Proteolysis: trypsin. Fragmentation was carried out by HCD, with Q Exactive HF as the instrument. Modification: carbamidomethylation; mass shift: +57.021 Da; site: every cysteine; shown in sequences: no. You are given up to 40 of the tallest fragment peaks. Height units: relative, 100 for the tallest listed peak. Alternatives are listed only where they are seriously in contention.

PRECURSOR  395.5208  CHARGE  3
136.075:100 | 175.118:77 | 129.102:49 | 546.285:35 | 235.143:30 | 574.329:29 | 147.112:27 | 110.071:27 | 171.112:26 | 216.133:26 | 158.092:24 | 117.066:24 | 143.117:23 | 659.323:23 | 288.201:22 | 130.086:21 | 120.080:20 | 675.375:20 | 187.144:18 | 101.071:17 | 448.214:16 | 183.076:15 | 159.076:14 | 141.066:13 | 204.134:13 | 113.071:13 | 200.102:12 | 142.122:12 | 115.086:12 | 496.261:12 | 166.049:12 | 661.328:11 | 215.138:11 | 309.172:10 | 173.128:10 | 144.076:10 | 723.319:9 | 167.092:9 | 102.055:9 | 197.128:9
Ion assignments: 175.118 y1 +R, 723.319 y5, 200.102 b2 +AQ, 158.092 y1-NH3, 496.261 y4-CH4SO, 659.323 y5-CH4SO, 183.076 b2-NH3, 101.071 imm. Q, 110.071 imm. H, 136.075 imm. Y
Candidate peptides:
- AQYVYTM[Oxidation]HR, probability 90%
Mods: oxidation on M7 | Theoretical neutral mass: 1183.5444 Da | Precursor mass error: -3.3 ppm